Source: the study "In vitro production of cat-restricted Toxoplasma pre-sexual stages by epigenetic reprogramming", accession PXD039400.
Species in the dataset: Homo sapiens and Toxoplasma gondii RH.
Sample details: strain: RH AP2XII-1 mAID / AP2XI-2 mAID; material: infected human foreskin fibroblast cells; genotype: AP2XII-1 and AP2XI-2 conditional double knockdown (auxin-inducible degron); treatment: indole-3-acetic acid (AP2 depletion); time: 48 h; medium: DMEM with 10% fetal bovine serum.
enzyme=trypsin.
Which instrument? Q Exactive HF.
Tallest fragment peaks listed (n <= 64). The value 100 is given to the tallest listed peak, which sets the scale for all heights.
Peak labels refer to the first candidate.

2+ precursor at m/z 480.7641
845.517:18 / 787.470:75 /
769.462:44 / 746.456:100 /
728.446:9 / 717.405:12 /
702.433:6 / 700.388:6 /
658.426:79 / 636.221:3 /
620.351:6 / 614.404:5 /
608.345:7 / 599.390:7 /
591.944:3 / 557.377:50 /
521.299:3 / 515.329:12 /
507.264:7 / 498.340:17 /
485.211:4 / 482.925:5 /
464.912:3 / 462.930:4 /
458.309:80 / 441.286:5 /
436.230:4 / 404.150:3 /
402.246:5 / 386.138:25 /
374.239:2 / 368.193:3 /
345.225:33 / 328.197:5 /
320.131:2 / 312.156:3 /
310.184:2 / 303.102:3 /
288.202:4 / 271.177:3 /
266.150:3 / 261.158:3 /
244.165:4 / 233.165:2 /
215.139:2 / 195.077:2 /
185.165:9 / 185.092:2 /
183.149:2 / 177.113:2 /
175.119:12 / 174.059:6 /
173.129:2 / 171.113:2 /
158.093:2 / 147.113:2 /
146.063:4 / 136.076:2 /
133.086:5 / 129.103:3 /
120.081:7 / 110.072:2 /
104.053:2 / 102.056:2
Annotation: 175.119 -> y1, 288.202 -> y2, 345.225 -> y3, 458.309 -> y4, 557.377 -> y5, 658.426 -> y6, 787.470 -> y7, 174.059 -> b1, 303.102 -> b2, 404.150 -> b3, 158.093 -> y1-NH3, 271.177 -> y2-NH3, 328.197 -> y3-NH3, 441.286 -> y4-NH3, 769.462 -> y7-H2O, 386.138 -> b3-H2O, 485.211 -> b4-H2O, 146.063 -> a1, 171.113 -> internal IG, 102.056 -> Imm-E, 104.053 -> Imm-M
Sequence: [Acetyl]-METVIGIR (secure)
Formula: C41H73N11O13S | Calculated monoisotopic mass: 959.5110 Da | Precursor error: +2.8 ppm | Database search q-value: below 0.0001 | Protein match: Proteasome subunit beta (BN1205_058240, B9PX34) | Measured neutral mass: 959.514 Da | Stretches of unproven order: none